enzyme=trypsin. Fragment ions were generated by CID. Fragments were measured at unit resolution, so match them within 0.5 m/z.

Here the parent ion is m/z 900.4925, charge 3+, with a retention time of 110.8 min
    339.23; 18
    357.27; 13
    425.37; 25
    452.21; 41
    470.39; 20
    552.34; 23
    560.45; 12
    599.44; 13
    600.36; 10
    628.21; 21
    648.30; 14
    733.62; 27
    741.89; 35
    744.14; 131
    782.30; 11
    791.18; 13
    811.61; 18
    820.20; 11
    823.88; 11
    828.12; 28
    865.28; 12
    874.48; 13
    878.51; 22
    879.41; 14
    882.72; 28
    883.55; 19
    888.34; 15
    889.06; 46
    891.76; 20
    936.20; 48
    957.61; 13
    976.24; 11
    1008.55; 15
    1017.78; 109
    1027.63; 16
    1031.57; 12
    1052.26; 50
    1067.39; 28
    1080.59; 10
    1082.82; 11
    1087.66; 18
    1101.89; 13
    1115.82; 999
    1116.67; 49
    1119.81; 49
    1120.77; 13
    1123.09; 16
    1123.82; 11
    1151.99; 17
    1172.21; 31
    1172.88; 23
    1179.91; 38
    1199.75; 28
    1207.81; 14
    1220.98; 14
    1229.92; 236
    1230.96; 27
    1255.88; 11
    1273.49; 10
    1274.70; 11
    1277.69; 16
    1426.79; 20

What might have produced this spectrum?
QIDIPVYSEGDQVK(+8.01)PQQIVTNALK(+8.01) 99%

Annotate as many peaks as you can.
1115.82 (y20(2+)); 1229.92 (y22(2+)); 744.14 (y20(3+)); 1017.78 (y18(2+)); 1119.81 (y10); 936.20 (y17(2+)); 452.21 (b4-H2O); 741.89 (y13(2+)); 828.12 (y15(2+)); 1067.39 (y19(2+)); 1426.79 (b13-H2O); 1120.77 (y10 M+1)

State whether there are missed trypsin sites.
Missed cleavages: none.